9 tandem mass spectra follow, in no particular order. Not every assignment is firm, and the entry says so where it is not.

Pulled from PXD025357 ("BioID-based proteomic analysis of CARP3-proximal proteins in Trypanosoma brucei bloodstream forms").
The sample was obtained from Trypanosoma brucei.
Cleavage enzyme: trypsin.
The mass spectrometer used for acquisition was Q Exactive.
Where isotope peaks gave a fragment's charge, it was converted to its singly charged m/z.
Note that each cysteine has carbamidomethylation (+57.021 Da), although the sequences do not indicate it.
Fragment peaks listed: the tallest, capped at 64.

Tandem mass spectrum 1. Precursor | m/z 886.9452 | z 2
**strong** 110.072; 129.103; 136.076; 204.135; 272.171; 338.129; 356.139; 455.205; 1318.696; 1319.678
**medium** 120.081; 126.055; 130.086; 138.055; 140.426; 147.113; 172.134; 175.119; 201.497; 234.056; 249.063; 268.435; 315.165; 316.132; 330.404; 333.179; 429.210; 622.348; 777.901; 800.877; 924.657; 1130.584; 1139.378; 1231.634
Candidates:
* MSHVSTGGGASLELLEGK: 90%
Modified residues: none
Annotation: 356.14 = b3; 1318.70 = y14; 110.07 = imm(H); 129.10 = y1-H2O; 455.21 = b4; 338.13 = b3-H2O; 204.14 = y2; 315.17 = y3-H2O; 333.18 = y3; 1231.63 = y13; 1130.58 = y12; 777.90 = y16^2; 147.11 = y1; 130.09 = y1-NH3

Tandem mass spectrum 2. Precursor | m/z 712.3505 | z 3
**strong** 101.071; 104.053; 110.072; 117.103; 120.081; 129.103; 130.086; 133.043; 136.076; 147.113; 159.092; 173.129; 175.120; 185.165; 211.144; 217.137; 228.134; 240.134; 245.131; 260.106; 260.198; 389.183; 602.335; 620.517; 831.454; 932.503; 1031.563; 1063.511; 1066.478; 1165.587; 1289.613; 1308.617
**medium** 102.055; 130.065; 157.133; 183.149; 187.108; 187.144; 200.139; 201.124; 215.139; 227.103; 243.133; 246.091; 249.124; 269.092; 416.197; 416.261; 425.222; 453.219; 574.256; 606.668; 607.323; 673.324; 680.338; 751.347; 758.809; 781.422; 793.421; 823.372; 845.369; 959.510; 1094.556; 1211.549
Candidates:
* MLVDDVGDVCVTNDGATILK: 99%
Modified residues: only the fixed ones
Annotation: 217.14 = a2; 147.11 = y1; 129.10 = y1-H2O; 932.50 = y9; 245.13 = b2; 133.04 = imm(C(cam)); 260.20 = y2; 130.09 = y1-NH3; 1031.56 = y10; 104.05 = imm(M); 831.45 = y8; 574.26 = b5; 845.37 = b8; 673.32 = b6; 187.14 = y3^2

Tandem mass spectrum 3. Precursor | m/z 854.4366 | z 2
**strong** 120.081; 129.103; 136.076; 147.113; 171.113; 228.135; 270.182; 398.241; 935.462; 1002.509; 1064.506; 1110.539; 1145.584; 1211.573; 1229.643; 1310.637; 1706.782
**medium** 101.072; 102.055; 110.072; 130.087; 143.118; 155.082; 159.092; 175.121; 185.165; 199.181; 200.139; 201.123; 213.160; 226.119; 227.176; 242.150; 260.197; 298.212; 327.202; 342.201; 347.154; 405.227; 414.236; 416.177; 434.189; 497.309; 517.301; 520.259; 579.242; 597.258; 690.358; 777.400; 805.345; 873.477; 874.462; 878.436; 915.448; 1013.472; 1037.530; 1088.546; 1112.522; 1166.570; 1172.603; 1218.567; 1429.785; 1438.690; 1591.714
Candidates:
* AVVQVFEGTSGIDVMR: 99%
Modified residues: none
Annotation: 1211.57 = y11; 935.46 = y9; 1064.51 = y10; 1310.64 = y12; 171.11 = b2; 120.08 = imm(F); 270.18 = b3; 398.24 = b4; 101.07 = imm(Q); 143.12 = a2; 175.12 = y1; 777.40 = y7; 327.20 = int(VVQ); 497.31 = b5; 405.23 = y3; 878.44 = y8; 520.26 = y4; 102.06 = imm(E); 690.36 = y6; 1438.69 = y13

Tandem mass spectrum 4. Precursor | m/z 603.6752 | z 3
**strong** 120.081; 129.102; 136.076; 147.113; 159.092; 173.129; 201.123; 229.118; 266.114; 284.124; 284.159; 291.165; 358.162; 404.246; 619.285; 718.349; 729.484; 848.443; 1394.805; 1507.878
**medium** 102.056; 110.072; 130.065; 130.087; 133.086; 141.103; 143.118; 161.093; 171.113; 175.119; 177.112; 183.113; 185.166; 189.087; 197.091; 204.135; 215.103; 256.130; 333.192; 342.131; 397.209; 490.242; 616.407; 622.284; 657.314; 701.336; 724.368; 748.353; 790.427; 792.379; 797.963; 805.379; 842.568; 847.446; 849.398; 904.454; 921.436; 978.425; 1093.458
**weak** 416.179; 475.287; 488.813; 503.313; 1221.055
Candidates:
* [Acetyl]-ATSLSDVNHIILVLSGK: 99%
Modified residues: acetylation on the N-terminus
Annotation: 1394.81 = y13; 1507.88 = y14; 284.12 = b3-H2O; 729.48 = y7; 291.17 = y3; 147.11 = y1; 129.10 = y1-H2O; 404.25 = y4; 797.96 = y15^2; 130.09 = y1-NH3; 204.14 = y2; 110.07 = imm(H); 197.09 = b2-H2O; 842.57 = y8; 616.41 = y6; 215.10 = b2; 397.21 = b4-H2O; 503.31 = y5; 416.18 = int(SDVN)

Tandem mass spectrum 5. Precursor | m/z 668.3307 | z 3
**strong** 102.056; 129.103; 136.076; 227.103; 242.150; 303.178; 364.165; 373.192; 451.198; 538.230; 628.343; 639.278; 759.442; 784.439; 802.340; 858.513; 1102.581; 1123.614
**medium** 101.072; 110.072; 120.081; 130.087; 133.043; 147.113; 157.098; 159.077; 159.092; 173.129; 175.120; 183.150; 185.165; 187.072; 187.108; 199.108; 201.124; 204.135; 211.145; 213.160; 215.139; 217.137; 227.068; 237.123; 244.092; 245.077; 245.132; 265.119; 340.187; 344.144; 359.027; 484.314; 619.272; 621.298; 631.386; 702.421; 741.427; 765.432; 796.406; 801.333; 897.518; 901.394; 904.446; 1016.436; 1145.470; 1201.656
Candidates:
* KILEFAGVEDVYTSSCGK: 99%
Modified residues: only the fixed ones
Annotation: 802.34 = y7; 639.28 = y6; 136.08 = imm(Y); 1102.58 = b10; 538.23 = y5; 129.10 = y1-H2O; 759.44 = b7; 858.51 = b8; 451.20 = y4; 102.06 = imm(E); 364.17 = y3; 120.08 = imm(F); 741.43 = b7-H2O; 1201.66 = b11; 1016.44 = y9; 702.42 = b6; 147.11 = y1; 245.08 = int(ED); 204.14 = y2; 187.11 = y2-NH3; 227.07 = int(ED-H2O); 265.12 = int(YT); 130.09 = y1-NH3; 631.39 = b5; 133.04 = imm(C(cam)); 484.31 = b4; 237.12 = int(YT-CO); 344.14 = int(VED); 1145.47 = y10; 157.10 = int(GV)

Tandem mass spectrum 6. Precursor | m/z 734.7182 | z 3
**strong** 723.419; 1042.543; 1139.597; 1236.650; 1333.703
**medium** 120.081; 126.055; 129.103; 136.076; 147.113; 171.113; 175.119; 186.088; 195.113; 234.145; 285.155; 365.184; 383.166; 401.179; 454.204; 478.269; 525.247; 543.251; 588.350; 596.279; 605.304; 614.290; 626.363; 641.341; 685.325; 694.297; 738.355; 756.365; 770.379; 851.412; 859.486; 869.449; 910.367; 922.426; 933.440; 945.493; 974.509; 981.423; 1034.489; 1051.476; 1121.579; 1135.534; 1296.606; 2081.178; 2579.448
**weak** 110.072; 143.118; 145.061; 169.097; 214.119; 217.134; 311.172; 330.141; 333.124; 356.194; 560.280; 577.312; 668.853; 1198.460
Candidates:
* SGGGAAAAAAALPPPPPISEEKDK: 99%
Modified residues: none
Annotation: 1333.70 = y12; 1139.60 = y10; 1236.65 = y11; 1042.54 = y9; 756.37 = b11; 685.33 = b10; 129.10 = y1-H2O; 869.45 = b12; 945.49 = y8; 614.29 = b9; 186.09 = int(GGA); 147.11 = y1; 1121.58 = y10-H2O; 383.17 = b6-H2O; 738.36 = b11-H2O; 195.11 = int(PP); 285.16 = int(AAAA); 525.25 = b8-H2O; 454.20 = b7-H2O; 543.25 = b8; 596.28 = b9-H2O; 401.18 = b6; 330.14 = b5; 214.12 = int(AAA); 145.06 = b2

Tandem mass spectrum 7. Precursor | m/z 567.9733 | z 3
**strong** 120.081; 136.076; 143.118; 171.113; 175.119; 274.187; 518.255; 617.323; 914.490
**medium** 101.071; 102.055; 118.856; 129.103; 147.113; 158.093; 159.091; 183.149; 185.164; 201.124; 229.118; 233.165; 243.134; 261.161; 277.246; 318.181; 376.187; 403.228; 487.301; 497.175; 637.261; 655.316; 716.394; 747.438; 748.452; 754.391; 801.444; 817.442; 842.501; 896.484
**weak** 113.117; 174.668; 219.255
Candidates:
* AVFLDLEPTVVDEVR: 99%
Modified residues: none
Annotation: 120.08 = imm(F); 143.12 = a2; 617.32 = y5; 914.49 = y8; 171.11 = b2; 175.12 = y1; 518.26 = y4; 274.19 = y2; 102.06 = imm(E); 817.44 = y7; 376.19 = int(FLD); 716.39 = y6; 896.48 = y8-H2O; 233.17 = int(FL-CO); 201.12 = int(TV); 229.12 = int(LD); 403.23 = y3; 261.16 = int(FL); 158.09 = y1-NH3; 318.18 = b3; 243.13 = int(LE)

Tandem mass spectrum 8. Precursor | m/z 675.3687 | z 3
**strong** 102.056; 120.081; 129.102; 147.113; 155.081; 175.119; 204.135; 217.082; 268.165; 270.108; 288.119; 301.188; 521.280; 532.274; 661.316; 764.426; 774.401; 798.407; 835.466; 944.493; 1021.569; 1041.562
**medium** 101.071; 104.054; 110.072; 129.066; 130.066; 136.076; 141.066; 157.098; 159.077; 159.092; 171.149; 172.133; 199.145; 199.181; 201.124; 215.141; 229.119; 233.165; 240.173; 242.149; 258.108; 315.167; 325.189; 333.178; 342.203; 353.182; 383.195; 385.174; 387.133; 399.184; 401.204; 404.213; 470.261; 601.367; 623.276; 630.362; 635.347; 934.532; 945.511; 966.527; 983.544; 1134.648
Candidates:
* GTEIQILDLPGIIEGAAEGK: 99%
Modified residues: none
Annotation: 532.27 = y6; 661.32 = y7; 774.40 = y8; 1041.56 = y11; 521.28 = y11^2; 204.14 = y2; 129.10 = y1-H2O; 155.08 = int(PG); 102.06 = imm(E); 288.12 = b3; 147.11 = y1; 270.11 = b3-H2O; 268.17 = int(LPG); 470.26 = int(QILD); 159.08 = b2; 342.20 = int(ILD); 333.18 = y3; 229.12 = int(LD); 201.12 = int(LD-CO); 401.20 = b4; 315.17 = y3-H2O; 129.07 = int(GA); 141.07 = b2-H2O; 258.11 = int(EGA); 101.07 = imm(Q); 242.15 = int(IQ); 983.54 = b9; 404.21 = y4; 383.20 = b4-H2O

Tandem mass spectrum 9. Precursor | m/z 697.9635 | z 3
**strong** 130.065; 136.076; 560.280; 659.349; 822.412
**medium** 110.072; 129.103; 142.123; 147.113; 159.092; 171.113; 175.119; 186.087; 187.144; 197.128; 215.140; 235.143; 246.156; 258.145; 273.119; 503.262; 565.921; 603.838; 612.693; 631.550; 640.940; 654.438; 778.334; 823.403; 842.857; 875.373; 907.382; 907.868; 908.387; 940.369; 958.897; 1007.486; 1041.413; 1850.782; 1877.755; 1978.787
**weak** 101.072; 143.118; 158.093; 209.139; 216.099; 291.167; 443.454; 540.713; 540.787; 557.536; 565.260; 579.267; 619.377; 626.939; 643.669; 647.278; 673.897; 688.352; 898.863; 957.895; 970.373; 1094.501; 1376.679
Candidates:
* LTEEAERYDEM[Oxidation]VQCM[Oxidation]R: 60%
Annotation: 136.08 = imm(Y); 187.14 = a2; 175.12 = y1; 1978.79 = y15; 1877.76 = y14; 215.14 = b2; 197.13 = b2-H2O; 101.07 = imm(Q); 158.09 = y1-NH3